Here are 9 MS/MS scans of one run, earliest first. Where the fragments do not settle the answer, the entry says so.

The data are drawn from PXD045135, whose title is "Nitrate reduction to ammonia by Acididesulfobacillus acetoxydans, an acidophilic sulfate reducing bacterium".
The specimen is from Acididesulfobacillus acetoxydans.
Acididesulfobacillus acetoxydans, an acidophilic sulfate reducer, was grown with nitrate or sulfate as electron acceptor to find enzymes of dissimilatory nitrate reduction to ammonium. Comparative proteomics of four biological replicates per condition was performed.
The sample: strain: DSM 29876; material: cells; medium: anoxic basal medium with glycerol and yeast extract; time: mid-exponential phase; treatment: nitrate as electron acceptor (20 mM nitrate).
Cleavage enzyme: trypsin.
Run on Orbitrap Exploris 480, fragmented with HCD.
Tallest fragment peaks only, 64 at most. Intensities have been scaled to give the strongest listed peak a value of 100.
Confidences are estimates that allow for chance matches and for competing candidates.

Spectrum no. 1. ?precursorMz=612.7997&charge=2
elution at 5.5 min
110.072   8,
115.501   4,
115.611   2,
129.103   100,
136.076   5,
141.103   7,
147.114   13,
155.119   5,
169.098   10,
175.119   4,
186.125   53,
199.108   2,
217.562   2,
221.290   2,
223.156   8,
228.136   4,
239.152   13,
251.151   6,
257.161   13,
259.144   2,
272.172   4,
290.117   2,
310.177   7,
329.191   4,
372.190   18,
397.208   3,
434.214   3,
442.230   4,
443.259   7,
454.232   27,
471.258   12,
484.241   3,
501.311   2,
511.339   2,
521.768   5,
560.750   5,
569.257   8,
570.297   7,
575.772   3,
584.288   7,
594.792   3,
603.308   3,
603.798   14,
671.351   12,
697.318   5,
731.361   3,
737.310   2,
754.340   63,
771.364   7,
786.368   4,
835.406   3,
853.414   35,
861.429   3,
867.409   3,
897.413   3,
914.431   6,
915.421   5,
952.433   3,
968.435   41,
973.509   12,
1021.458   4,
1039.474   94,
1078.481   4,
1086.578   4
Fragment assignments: 129.103 y(1)-H2O | 136.076 immonium Y | 147.114 y(1) | 169.098 b(2)-NH3 | 186.125 b(2) | 239.152 b(3)-H2O | 257.161 b(3) | 310.177 y(2) | 372.190 b(4) | 397.208 y(3) | 454.232 y(4) | 471.258 b(5) | 569.257 y(5) | 575.772 y(11)-NH3^2 | 584.288 y(11)^2 | 603.798 precursor-H2O^2 | 697.318 y(6) | 737.310 y(7)-NH3 | 754.340 y(7) | 771.364 b(8) | 853.414 y(8) | 897.413 b(10)-H2O | 915.421 b(10) | 968.435 y(9) | 1021.458 y(10)-H2O | 1039.474 y(10) | 1078.481 b(11)
First choice: GKADVGQDGSYK
Posterior probability: 99%
Backbone bonds with an ion: 11 of 11
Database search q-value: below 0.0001

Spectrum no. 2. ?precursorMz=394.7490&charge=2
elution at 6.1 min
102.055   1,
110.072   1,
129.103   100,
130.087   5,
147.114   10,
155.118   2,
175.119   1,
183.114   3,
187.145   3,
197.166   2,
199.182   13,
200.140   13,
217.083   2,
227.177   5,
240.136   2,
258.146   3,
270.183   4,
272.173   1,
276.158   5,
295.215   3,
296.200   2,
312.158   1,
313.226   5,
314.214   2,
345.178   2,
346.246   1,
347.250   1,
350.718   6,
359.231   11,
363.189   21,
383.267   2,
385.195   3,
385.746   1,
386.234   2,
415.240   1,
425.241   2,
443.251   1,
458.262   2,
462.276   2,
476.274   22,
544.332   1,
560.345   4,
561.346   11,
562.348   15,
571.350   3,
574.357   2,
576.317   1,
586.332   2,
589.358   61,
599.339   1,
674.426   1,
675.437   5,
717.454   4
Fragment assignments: 102.055 immonium E | 129.103 y(1)-H2O | 130.087 y(1)-NH3 | 147.114 y(1) | 183.114 b(2)-NH3 | 199.182 int. LL-CO | 200.140 b(2) | 217.083 int. SE | 227.177 int. LL | 258.146 y(2)-H2O | 276.158 y(2) | 295.215 b(3)-H2O | 296.200 b(3)-NH3 | 313.226 b(3) | 345.178 y(3)-H2O | 350.718 y(6)-NH3^2 | 359.231 y(6)^2 | 363.189 y(3) | 385.746 precursor-H2O^2 | 386.234 precursor-NH3^2 | 443.251 int. LLSE | 458.262 y(4)-H2O | 476.274 y(4) | 571.350 y(5)-H2O | 589.358 y(5) | 717.454 y(6)
First choice: AKLLSEK
Posterior probability: 99%
Backbone bonds with an ion: 6 of 6
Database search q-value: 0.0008

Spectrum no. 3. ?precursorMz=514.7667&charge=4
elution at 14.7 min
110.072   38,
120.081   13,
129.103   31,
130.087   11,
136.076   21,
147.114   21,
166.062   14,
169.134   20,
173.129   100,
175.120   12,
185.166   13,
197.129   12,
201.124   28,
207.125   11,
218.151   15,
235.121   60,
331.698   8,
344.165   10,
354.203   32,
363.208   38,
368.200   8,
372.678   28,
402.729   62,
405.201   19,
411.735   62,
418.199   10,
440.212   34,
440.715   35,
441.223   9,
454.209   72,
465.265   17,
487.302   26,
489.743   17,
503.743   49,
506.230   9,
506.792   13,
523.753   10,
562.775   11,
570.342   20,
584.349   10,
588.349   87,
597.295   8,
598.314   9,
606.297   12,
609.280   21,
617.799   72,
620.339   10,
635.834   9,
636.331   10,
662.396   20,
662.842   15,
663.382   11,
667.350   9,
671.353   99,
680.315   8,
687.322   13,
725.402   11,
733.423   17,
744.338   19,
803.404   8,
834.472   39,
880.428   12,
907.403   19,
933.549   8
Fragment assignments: 110.072 immonium H | 136.076 immonium Y | 175.120 y(1) | 207.125 int. PH-CO | 235.121 int. PH | 344.165 b(5)^2 | 354.203 y(7)-H2O^2 | 363.208 y(7)^2 | 372.678 b(6)^2 | 402.729 y(8)-H2O^2 | 411.735 y(8)^2 | 454.209 b(7)^2 | 487.302 y(5) | 503.743 b(8)^2 | 570.342 y(6)-H2O | 588.349 y(6) | 609.280 b(10)-NH3^2 | 617.799 b(10)^2 | 687.322 b(5) | 725.402 y(7) | 744.338 b(6) | 907.403 b(7)
First choice: TYREHGYVLDPHTAVAAR
Posterior probability: 99%
Backbone bonds with an ion: 9 of 17
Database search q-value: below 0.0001

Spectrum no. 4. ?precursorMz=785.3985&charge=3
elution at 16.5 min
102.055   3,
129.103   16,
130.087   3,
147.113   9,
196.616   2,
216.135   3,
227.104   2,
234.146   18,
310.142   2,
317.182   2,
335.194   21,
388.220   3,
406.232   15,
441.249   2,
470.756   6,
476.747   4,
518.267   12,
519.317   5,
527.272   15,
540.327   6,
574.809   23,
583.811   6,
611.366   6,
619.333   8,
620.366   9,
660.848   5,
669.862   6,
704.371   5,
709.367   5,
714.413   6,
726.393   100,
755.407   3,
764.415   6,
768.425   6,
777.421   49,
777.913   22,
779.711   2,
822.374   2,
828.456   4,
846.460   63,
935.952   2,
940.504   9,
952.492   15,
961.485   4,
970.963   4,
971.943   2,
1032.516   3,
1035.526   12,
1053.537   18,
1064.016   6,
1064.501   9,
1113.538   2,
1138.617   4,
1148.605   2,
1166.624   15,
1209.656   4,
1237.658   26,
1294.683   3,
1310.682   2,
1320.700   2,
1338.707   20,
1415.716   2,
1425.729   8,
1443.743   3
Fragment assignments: 102.055 immonium E | 129.103 y(1)-H2O | 130.087 y(1)-NH3 | 147.113 y(1) | 441.249 b(9)-NH3^2 | 470.756 y(7)^2 | 714.413 y(5) | 779.711 precursor-NH3^3 | 940.504 y(7) | 970.963 y(16)^2 | 1064.016 y(18)^2 | 1113.538 y(19)^2
First choice: KVSVAQVGEEEEEPEPQRWK
Posterior probability: 90%
Backbone bonds with an ion: 6 of 19
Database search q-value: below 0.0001

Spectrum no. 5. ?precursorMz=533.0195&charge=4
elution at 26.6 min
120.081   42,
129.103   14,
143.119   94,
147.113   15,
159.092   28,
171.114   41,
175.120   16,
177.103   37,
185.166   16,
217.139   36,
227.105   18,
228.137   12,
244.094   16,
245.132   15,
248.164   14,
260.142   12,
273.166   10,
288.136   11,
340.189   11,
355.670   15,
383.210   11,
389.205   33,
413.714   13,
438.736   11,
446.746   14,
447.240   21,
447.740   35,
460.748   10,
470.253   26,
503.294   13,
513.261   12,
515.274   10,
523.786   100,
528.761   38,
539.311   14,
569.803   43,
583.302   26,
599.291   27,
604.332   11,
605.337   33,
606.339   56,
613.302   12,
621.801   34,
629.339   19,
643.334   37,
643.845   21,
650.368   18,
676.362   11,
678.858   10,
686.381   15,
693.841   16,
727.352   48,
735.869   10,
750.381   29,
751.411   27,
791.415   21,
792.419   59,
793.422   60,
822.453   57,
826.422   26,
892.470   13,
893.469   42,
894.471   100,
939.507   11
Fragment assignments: 120.081 immonium F | 159.092 immonium W | 175.120 y(1) | 177.103 a(2) | 528.761 y(10)^2 | 539.311 y(5) | 621.801 y(11)^2 | 676.362 y(6) | 727.352 b(13)^2
First choice: GFDQVINIWGADHHGHVAR
Posterior probability: 90%
Backbone bonds with an ion: 5 of 18
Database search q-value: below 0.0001
Looks chimeric with: IGAGHLHPHFAFVDPELVQESHAR/5 at m/z 533.68, with 171.114 b(2) | 470.253 y(4) | 599.291 y(5) | 686.381 b(7) | 826.422 y(7) | 939.507 y(8)

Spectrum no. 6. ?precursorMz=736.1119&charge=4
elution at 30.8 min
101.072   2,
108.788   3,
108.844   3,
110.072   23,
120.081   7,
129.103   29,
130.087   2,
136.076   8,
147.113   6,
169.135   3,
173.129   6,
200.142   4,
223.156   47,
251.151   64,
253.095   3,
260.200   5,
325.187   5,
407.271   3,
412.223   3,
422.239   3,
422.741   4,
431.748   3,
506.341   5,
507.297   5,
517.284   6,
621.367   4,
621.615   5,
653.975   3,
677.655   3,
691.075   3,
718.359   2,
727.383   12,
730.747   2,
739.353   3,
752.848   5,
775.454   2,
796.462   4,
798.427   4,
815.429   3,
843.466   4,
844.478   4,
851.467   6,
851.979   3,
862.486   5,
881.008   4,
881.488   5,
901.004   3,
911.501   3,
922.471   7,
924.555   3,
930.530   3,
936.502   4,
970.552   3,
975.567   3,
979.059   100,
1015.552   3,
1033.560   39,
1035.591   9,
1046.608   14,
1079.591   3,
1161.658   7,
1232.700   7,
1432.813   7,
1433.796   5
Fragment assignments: 110.072 immonium H | 120.081 immonium F | 129.103 y(1)-H2O | 130.087 y(1)-NH3 | 147.113 y(1) | 200.142 y(2)-H2O | 253.095 b(2) | 621.615 b(16)^3 | 653.975 b(17)^3 | 677.655 b(18)^3 | 727.383 y(6) | 752.848 b(13)^2 | 798.427 y(7) | 911.501 y(8) | 1079.591 y(10)
First choice: HDLSSTDMHPFVHPFNPAIAPPWEAK
Posterior probability: 90%
Backbone bonds with an ion: 8 of 25
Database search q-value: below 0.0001
Looks chimeric with: HLPVQSISLAKPSLDDVFLK/3 at m/z 736.42, with 251.151 b(2) | 260.200 y(2) | 407.271 y(3) | 506.341 y(4) | 621.367 y(5) | 775.454 b(7) | 862.486 b(8) | 975.567 b(9) | 1033.560 y(9) | 1046.608 b(10) | 1161.658 y(10) | 1232.700 y(11) | 1432.813 y(13)

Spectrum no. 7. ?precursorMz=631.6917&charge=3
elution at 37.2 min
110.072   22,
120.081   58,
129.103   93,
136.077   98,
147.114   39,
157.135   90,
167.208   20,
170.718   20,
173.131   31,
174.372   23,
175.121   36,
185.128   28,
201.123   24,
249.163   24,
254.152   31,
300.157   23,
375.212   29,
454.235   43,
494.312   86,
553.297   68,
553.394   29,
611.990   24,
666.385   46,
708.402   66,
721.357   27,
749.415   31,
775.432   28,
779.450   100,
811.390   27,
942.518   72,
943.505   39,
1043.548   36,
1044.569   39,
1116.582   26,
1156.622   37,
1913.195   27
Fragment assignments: 110.072 immonium H | 129.103 y(1)-H2O | 136.077 immonium Y | 147.114 y(1) | 157.135 a(2) | 185.128 b(2) | 254.152 int. PGV | 300.157 int. VEA | 494.312 y(4) | 553.297 int. PGVEAV | 708.402 y(6) | 779.450 y(7) | 942.518 y(8) | 1043.548 y(9) | 1156.622 y(10)
First choice: ALPGVEAVLTYADVPHLK
Posterior probability: 90%
Backbone bonds with an ion: 8 of 17
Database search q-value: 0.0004

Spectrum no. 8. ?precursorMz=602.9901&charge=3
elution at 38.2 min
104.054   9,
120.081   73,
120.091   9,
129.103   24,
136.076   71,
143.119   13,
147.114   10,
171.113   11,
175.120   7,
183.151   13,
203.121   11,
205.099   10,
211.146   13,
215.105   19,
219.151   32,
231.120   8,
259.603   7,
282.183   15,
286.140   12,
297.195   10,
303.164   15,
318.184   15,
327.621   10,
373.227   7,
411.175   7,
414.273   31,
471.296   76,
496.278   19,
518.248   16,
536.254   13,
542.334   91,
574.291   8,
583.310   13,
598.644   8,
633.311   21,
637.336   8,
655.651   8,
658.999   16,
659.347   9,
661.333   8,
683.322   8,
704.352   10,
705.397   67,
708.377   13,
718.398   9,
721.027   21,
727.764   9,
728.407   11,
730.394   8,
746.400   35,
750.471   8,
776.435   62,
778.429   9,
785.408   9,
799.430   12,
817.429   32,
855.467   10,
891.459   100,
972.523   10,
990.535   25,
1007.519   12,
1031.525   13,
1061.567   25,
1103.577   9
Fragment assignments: 104.054 immonium M | 120.081 immonium F | 129.103 y(1)-H2O | 136.076 immonium Y | 143.119 int. GL-CO | 147.114 y(1) | 171.113 int. GL | 183.151 int. PL-CO | 205.099 b(2) | 211.146 int. PL | 215.105 int. VD | 282.183 int. PLA | 286.140 int. AVD | 318.184 b(3) | 414.273 y(4) | 471.296 y(5) | 496.278 int. PLAVD | 518.248 b(5)-H2O | 536.254 b(5) | 542.334 y(6) | 633.311 b(6) | 705.397 y(7) | 718.398 a(7) | 746.400 b(7) | 776.435 y(8) | 799.430 b(8)-H2O | 817.429 b(8) | 891.459 y(9) | 972.523 y(10)-H2O | 990.535 y(10) | 1031.525 b(10) | 1061.567 y(11)
First choice: FGLMSPLAVDAYAGPGLK
Posterior probability: 99%
Backbone bonds with an ion: 13 of 17
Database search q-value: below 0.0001

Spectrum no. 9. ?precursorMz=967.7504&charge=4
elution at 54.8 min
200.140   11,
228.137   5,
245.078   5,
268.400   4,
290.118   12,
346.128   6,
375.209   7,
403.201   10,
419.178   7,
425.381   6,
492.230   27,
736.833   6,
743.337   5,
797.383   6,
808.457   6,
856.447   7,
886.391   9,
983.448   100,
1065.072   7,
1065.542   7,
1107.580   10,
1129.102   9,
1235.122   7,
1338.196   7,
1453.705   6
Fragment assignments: 200.140 int. NL-CO | 228.137 int. NL | 245.078 int. DE | 290.118 b(3) | 346.128 int. TDE | 375.209 a(4) | 403.201 b(4) | 419.178 int. TTTD | 492.230 y(9)^2 | 743.337 b(7) | 886.391 y(8) | 983.448 y(9) | 1453.705 y(13)
First choice: MSALPENLLLQVAAVLHDPVTTTDELIPSGETSSYR
Posterior probability: 60%